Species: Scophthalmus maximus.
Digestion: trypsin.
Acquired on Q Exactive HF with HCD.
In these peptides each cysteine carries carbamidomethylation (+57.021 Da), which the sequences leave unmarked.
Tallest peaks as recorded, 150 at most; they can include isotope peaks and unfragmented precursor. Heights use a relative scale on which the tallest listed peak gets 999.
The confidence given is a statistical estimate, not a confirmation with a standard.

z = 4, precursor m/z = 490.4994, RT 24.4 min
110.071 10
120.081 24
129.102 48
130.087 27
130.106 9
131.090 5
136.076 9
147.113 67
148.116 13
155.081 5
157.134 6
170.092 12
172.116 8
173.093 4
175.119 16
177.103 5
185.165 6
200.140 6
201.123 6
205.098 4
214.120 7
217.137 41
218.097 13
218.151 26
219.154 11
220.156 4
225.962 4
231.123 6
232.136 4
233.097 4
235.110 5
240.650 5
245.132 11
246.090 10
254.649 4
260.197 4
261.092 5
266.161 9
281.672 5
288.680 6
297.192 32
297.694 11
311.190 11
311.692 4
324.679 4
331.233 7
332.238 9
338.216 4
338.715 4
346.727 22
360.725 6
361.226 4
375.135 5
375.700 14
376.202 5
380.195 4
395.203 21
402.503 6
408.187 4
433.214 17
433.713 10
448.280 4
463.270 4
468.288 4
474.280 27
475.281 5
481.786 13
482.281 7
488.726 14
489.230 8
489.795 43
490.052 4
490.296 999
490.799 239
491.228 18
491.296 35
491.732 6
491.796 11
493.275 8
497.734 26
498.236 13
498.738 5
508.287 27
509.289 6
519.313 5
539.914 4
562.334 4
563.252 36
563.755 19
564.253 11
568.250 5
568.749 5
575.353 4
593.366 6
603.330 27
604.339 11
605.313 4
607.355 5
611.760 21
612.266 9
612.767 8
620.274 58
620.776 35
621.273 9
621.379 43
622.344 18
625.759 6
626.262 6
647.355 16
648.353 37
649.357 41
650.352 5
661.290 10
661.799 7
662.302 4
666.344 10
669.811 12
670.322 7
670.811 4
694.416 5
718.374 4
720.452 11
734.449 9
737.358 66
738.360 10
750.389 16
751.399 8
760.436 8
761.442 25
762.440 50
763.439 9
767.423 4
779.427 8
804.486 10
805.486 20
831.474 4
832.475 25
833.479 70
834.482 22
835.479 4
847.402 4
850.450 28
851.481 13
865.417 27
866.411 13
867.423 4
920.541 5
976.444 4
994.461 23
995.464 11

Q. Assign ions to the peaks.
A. {"110.071": "Imm-H", "120.081": "Imm-F", "175.119": "y1", "254.649": "b4(2+)", "266.161": "b2", "311.190": "b5(2+)", "311.692": "b5(2+) 13C", "360.725": "b6(2+)", "361.226": "b6(2+) 13C", "375.135": "NME internal", "375.700": "y6(2+)", "376.202": "y6(2+) 13C", "380.195": "HEL internal", "395.203": "b3", "433.214": "y7(2+)", "433.713": "y7(2+) 13C", "474.280": "y4", "475.281": "y4 13C", "488.726": "y8-18(2+)", "489.230": "y8-18(2+) 13C", "493.275": "HELL internal", "497.734": "y8(2+)", "498.236": "y8(2+) 13C", "498.738": "y8(2+) 13C2", "508.287": "b4", "509.289": "b4 13C", "563.252": "y9(2+)", "563.755": "y9(2+) 13C", "564.253": "y9(2+) 13C2", "603.330": "y5", "604.339": "y5 13C", "611.760": "y10-17(2+)", "612.266": "y10-17(2+) 13C", "612.767": "y10-17(2+) 13C2", "620.274": "y10(2+)", "620.776": "y10(2+) 13C", "621.273": "y10(2+) 13C2", "621.379": "b5", "661.290": "y11-17(2+)", "669.811": "y11(2+)", "670.322": "b11-17(2+)", "720.452": "b6", "750.389": "y6", "751.399": "y6 13C", "865.417": "y7", "976.444": "y8-18", "994.461": "y8", "995.464": "y8 13C"}

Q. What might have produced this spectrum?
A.
1. KHELLVNMEDFEGNKR, probability 99%
Looks chimeric with: RFTIELAK, 2+, precursor 489.29. Ions: y1 147.113, y2 218.151, y3 331.233, b5 647.355, b6 760.436, b7 831.474